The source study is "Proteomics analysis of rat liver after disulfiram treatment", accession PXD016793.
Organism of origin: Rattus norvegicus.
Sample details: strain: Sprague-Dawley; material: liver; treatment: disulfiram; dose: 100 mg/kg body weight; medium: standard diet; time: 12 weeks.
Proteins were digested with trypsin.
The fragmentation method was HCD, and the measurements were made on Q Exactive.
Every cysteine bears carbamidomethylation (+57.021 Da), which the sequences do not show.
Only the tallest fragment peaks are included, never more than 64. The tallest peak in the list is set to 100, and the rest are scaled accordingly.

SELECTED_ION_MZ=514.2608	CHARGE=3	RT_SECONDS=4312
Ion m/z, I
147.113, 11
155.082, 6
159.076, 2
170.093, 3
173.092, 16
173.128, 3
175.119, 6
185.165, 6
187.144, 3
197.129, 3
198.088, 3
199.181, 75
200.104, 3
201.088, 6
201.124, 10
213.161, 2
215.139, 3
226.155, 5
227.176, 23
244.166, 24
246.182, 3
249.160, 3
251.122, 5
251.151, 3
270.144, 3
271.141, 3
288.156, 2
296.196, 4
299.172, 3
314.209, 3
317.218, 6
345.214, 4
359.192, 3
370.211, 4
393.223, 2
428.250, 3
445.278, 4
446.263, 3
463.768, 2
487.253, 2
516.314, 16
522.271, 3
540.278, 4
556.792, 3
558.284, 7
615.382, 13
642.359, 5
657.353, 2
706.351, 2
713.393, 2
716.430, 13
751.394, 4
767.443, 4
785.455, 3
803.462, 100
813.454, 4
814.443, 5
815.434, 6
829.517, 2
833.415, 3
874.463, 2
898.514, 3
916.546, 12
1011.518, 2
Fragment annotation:
- 147.113: y1
- 244.166: y2
- 345.214: y3
- 874.463: y8
- 1011.518: y9
- 556.792: y10++
- 201.088: b2
- 226.155: y2-H2O
- 173.092: a2
Interpretation: AEDITHN(-17.03)GIVYTPK, less likely